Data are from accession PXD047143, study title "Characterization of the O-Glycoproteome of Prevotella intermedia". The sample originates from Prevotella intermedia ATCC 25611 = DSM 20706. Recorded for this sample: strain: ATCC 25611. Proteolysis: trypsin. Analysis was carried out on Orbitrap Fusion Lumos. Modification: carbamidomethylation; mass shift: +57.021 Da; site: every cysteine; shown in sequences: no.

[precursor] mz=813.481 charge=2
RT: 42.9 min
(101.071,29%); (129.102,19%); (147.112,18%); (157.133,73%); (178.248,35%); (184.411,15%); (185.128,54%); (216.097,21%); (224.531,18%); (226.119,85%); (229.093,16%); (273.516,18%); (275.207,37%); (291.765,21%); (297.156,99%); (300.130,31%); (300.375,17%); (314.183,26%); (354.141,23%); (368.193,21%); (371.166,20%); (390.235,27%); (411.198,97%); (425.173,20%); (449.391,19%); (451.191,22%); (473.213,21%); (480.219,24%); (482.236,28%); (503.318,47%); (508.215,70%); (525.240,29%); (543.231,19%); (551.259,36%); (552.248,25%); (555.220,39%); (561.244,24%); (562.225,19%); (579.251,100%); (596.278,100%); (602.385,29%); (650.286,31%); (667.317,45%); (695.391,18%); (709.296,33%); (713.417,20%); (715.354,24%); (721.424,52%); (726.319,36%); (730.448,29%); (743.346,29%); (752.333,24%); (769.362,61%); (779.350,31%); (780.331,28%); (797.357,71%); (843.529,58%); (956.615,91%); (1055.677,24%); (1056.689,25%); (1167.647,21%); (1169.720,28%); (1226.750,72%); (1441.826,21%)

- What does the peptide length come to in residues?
  Residue count: 15.

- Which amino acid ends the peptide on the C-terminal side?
  Lysine (K).

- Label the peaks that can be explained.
  956.615,y8
157.133,a2
1226.750,y11
843.529,y7
185.128,b2
721.424,y13 2+
503.318,y4
275.207,y2
300.130,internal QGN
602.385,y5
730.448,y6
101.071,Q immonium
1169.720,y10
390.235,y3
1056.689,y9 isotope
1055.677,y9
1441.826,y13
713.417,y6-NH3
129.102,y1-H2O
147.112,y1

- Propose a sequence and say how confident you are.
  {"ALSQGNVILQVLDKK": "99%"}

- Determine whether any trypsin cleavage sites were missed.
  1 found, after K14.

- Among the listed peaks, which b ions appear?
  b2.

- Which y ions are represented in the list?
  y1, y2, y3, y4, y5, y6, y7, y8, y9, y10, y11 and y13.

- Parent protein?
  Peptidylprolyl isomerase (CUC04_10135, A0A2G9ID54), residues 443 to 457; number of other genes with the same peptide: 11.